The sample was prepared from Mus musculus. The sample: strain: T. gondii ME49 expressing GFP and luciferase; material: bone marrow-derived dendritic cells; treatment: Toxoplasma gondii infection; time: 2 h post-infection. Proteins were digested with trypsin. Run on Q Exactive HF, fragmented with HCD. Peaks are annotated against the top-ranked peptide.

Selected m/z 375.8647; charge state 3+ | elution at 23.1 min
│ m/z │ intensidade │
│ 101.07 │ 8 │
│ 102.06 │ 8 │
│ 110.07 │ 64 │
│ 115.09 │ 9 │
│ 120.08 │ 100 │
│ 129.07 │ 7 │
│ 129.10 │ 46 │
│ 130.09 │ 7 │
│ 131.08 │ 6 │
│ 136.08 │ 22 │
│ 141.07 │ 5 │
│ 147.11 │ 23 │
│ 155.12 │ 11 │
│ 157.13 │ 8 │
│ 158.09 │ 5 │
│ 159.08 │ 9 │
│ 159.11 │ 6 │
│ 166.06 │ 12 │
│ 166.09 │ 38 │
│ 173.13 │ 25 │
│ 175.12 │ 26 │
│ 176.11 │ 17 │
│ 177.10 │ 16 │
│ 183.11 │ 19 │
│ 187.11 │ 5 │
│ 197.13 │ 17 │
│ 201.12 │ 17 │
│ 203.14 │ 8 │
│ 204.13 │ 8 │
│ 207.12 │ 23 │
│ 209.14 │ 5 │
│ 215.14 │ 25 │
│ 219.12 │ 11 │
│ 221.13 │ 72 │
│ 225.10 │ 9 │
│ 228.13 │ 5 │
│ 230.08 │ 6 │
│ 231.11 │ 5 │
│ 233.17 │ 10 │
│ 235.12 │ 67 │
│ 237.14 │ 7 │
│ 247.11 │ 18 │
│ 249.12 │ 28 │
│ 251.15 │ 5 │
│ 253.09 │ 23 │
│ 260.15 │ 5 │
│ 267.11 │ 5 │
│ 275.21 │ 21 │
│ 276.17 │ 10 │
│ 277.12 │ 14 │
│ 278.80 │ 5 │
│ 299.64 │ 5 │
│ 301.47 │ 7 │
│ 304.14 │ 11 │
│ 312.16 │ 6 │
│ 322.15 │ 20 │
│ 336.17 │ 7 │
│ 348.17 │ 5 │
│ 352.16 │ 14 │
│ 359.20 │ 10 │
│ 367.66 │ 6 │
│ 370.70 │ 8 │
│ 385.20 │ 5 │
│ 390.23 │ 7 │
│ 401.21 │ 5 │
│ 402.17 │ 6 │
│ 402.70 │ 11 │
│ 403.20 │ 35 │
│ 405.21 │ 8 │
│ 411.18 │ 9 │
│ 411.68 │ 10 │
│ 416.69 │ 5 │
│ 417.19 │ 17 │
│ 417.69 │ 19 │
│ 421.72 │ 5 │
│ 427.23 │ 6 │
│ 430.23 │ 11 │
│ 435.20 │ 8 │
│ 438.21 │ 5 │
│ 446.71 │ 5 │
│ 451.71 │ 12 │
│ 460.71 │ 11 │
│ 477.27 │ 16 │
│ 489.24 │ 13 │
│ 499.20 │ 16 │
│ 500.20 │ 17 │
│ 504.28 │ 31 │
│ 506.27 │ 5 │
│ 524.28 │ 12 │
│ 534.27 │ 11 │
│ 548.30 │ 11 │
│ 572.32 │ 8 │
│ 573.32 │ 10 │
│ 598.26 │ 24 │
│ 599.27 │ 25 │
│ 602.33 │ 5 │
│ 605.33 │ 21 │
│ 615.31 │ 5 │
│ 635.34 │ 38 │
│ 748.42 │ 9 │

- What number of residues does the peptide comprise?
  10 amino acid residues.

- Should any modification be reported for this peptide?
  No, there is none to report.

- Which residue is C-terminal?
  Lysine [K].

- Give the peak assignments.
  147.11  y1
275.21  y2
390.23  y3
477.27  y4
548.30  y5
635.34  y6
748.42  y7
249.12  b2
129.10  y1-H2O
130.09  y1-NH3
187.11  y3-NH3++
430.23  y8-H2O++
231.11  b2-H2O
221.13  a2
102.06  immonium E
120.08  immonium F

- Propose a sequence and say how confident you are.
  TFEISASDKK (99%)

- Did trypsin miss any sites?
  Missed sites: 1, after K9.

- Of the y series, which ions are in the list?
  y1, y2, y3, y4, y5, y6 and y7.

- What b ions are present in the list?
  b2.

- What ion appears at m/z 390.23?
  m/z 390.23 corresponds to y3, i.e. the last 3 residues (DKK), charge 1+.